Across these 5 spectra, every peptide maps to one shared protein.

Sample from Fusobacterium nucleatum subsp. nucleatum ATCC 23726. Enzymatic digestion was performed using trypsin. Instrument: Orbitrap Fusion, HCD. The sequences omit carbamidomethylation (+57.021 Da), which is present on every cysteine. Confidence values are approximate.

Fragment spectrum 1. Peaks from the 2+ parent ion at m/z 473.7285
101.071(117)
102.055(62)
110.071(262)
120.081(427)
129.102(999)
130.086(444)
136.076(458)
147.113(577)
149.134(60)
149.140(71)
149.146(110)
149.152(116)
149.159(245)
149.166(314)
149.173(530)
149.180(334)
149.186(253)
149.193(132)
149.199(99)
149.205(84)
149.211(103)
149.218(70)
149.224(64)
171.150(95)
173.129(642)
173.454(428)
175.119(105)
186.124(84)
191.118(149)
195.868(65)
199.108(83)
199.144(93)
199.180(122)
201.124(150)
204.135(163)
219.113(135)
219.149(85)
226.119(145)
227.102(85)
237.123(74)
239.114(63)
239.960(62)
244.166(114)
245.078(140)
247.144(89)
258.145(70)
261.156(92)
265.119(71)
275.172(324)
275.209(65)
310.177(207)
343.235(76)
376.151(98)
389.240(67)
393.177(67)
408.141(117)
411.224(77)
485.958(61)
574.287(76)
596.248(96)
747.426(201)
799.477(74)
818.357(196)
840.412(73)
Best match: KDEYTYK - 0.99
Explained peaks: Imm-E = 102.055; y1-H2O = 129.102; y1-NH3 = 130.086; Imm-Y = 136.076; y1 = 147.113; b2-H2O = 226.119; b2-NH3 = 227.102; y2 = 310.177; internal DEY = 408.141; y3 = 411.224; y4 = 574.287; y6 = 818.357

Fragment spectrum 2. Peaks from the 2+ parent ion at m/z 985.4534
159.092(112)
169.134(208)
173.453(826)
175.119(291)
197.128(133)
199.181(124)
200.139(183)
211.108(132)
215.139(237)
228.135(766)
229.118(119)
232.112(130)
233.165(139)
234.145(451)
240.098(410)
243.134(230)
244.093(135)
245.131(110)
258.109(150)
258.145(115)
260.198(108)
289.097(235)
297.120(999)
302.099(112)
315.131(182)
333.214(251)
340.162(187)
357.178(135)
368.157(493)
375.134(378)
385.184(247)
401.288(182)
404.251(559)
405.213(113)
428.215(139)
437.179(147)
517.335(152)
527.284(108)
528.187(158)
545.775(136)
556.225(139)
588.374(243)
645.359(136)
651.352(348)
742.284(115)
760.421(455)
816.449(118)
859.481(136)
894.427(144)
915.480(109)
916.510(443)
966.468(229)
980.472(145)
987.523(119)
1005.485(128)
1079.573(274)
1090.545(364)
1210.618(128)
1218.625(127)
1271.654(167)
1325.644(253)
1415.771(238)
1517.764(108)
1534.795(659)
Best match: EQGACVDMYGVGDAIAVSK - 0.99
Explained peaks: y2 = 234.145; b2-H2O = 240.098; internal GDA = 244.093; b2 = 258.109; internal AVS = 258.145; internal GAC = 289.097; b3-H2O = 297.120; b3 = 315.131; y3 = 333.214; internal GDAI = 357.178; b4-H2O = 368.157; internal CVD = 375.134; y4 = 404.251; y5 = 517.335; b5-H2O = 528.187; y6 = 588.374; b7-H2O = 742.284; y8 = 760.421; y10 = 916.510; y11 = 1079.573; y12 = 1210.618; y13 = 1325.644

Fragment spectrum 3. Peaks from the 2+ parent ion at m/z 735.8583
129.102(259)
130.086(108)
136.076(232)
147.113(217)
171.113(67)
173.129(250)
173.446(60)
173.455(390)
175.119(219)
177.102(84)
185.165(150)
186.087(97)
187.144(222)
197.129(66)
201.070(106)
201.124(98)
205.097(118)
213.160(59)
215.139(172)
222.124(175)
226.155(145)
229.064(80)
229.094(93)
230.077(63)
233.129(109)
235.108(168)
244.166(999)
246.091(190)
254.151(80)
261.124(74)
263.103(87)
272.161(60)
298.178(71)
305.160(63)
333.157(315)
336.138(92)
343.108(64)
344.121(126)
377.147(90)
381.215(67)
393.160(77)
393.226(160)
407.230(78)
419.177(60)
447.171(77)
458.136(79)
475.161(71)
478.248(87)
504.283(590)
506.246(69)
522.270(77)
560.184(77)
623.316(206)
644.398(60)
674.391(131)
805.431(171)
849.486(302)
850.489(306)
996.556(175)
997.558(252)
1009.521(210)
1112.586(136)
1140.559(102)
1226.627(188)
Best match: MNNDFILTEFAR - 0.99
Explained peaks: y1 = 175.119; b2-NH3 = 229.064; b2 = 246.091; b3-NH3 = 343.108; y3 = 393.226; b4-NH3 = 458.136; b4 = 475.161; y4 = 522.270; y5 = 623.316; y7 = 849.486; y7 M+1 = 850.489; y8 = 996.556

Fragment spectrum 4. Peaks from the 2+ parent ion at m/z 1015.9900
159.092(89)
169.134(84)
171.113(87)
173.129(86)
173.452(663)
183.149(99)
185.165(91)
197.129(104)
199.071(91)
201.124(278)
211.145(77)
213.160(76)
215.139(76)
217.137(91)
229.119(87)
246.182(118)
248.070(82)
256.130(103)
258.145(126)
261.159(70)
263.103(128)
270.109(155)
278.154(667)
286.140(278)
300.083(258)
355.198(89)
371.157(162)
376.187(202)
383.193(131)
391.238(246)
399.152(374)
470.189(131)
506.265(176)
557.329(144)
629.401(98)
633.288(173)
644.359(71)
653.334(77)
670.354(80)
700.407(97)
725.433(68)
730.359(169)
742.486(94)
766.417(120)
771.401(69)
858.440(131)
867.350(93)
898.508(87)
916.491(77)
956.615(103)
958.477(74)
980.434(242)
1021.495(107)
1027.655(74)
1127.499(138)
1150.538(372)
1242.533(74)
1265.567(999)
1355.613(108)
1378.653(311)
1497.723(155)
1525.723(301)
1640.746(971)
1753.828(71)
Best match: DGIIDRTSYEDLFDIMK - 0.99
Explained peaks: internal GI = 171.113; internal ID-CO = 201.124; internal ID = 229.119; a3 = 258.145; internal LF = 261.159; internal FD = 263.103; y2 = 278.154; b3 = 286.140; internal DLF = 376.187; y3 = 391.238; y4 = 506.265; b11^2 = 633.288; y5 = 653.334; b6 = 670.354; y6 = 766.417; b7 = 771.401; b8 = 858.440; y16^2 = 958.477; b9 = 1021.495; b10 = 1150.538; b11 = 1265.567; b12 = 1378.653; a13 = 1497.723; b13 = 1525.723; b14 = 1640.746; b15 = 1753.828

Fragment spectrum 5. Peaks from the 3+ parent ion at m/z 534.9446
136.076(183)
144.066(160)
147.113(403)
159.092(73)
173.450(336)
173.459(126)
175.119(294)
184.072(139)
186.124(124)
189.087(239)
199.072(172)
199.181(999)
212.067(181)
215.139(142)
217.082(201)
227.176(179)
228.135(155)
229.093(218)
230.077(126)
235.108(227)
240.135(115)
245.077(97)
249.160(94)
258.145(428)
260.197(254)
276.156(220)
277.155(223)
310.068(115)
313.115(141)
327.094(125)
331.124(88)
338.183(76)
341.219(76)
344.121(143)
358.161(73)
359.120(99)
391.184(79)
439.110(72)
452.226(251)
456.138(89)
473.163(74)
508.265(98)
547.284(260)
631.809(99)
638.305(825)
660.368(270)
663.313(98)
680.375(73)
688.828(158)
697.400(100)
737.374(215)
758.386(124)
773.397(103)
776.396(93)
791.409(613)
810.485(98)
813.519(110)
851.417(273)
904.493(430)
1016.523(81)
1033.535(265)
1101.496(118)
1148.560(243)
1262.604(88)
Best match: LLNNDELMIRDEK - 0.99
Explained peaks: y1 = 147.113; a2 = 199.181; b2 = 227.176; internal LN = 228.135; internal NN = 229.093; internal ND = 230.077; internal DE = 245.077; y2-H2O = 258.145; y2 = 276.156; b3 = 341.219; internal NND = 344.121; internal DEL = 358.161; internal NDE = 359.120; y3 = 391.184; internal NNDE = 473.163; y8-H2O^2 = 508.265; y4 = 547.284; y10^2 = 631.809; y5 = 660.368; y11^2 = 688.828; y6-H2O = 773.397; y6 = 791.409; y7 = 904.493; y8 = 1033.535; y9 = 1148.560; y10 = 1262.604
Another precursor seems to contribute: DTNVWNYR, charge 2, m/z 534.25; its peaks: y1 = 175.119; b2 = 217.082; b3 = 331.124; y2 = 338.183; y3 = 452.226; y4 = 638.305; y5 = 737.374; y6 = 851.417

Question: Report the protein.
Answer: Nicotinate phosphoribosyltransferase (pncB, D5RBZ8).

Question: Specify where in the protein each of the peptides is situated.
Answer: MNNDFILTEFAR (1-12), EQGACVDMYGVGDAIAVSK (319-337), LLNNDELMIRDEK (401-413), KDEYTYK (423-429), DGIIDRTSYEDLFDIMK (438-454).

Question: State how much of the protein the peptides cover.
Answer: Covered residues: 68/501 (14%).